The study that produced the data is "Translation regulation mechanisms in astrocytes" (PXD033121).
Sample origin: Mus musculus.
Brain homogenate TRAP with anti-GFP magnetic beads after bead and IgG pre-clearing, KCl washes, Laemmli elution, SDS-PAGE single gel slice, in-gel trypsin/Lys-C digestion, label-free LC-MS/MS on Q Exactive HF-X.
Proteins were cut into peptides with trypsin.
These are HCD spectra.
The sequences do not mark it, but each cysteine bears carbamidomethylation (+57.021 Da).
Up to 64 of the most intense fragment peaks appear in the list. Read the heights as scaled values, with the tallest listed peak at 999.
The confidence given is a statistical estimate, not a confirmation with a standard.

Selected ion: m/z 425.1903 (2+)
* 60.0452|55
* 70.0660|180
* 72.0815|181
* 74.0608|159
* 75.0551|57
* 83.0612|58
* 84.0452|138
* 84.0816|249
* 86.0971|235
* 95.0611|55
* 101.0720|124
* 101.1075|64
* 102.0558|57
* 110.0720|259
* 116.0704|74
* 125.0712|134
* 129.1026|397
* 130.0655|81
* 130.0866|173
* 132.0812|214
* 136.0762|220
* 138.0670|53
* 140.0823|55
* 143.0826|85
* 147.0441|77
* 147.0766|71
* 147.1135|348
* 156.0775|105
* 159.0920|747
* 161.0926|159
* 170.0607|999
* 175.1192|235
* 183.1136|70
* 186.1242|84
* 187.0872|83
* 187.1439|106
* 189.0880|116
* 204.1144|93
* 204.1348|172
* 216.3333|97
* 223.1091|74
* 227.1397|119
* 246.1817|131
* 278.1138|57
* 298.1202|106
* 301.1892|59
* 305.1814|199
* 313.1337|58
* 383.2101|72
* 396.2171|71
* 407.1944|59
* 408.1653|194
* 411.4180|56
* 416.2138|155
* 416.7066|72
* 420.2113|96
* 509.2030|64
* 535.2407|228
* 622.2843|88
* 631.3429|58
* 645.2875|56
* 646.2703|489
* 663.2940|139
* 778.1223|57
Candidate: WQDDTGK
Estimated probability: 0.99
Not ruled out: none in contention
Chemical formula: C36H52N10O14
Matched intensity: 41%
Backbone bonds with an ion: 6 of 6
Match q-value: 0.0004
Taxon: Mus musculus
Neutral mass: 848.366 Da
Residues whose order the peaks leave open: none
Assigned peaks: immonium T 74.0608, immonium Q-NH3 84.0452, immonium K-NH3 84.0816, immonium Q 101.0720, immonium K 101.1075, y1-H2O 129.1026, y1-NH3 130.0866, y1 147.1135, immonium W 159.0920, y2-H2O 186.1242, y2 204.1348, b2-NH3 298.1202, y3 305.1814, y4 420.2113, y5 535.2407, y6-H2O 645.2875, y6-NH3 646.2703, y6 663.2940